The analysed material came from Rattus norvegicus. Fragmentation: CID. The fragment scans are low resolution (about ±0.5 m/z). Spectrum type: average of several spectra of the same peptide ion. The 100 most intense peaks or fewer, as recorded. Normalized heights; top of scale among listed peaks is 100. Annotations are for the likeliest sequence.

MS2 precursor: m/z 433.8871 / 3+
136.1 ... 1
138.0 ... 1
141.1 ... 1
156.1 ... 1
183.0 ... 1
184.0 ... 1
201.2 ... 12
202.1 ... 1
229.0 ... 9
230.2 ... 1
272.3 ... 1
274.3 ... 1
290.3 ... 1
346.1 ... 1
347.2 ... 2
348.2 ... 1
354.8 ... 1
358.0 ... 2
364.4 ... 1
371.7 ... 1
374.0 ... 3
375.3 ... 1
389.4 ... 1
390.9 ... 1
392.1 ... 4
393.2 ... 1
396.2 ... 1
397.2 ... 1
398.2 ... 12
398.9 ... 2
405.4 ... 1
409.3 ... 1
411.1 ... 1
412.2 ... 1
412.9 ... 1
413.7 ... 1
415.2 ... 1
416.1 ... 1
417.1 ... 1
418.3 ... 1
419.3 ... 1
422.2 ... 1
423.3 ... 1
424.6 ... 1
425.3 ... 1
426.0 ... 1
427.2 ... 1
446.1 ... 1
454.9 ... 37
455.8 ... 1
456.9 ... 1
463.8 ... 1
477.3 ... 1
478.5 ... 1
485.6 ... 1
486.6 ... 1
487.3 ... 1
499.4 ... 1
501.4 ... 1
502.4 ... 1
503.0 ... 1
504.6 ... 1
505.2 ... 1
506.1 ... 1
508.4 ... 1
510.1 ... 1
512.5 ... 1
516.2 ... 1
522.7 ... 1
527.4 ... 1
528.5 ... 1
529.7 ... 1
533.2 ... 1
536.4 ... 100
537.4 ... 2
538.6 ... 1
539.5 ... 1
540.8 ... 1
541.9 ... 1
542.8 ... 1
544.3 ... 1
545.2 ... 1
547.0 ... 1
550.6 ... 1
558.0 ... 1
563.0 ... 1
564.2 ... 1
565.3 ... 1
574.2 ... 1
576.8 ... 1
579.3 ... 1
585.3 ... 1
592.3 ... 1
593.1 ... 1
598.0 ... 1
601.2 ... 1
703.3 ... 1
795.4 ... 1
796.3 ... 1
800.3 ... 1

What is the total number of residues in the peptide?
The peptide is 11 residues long.

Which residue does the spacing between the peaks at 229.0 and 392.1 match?
Difference 163.1, in line with tyrosine (Y) (residue mass 163.1).

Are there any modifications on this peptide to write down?
The answer is no.

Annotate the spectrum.
201.2	a2
229.0	b2
392.1	b3
393.2	b3 13C
398.2	y7 2+
454.9	y8 2+
536.4	y4 or y9 2+

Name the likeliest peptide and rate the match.
VEYLSDGFLEK
Conf.: very high, 99%

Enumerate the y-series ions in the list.
y7 and y8.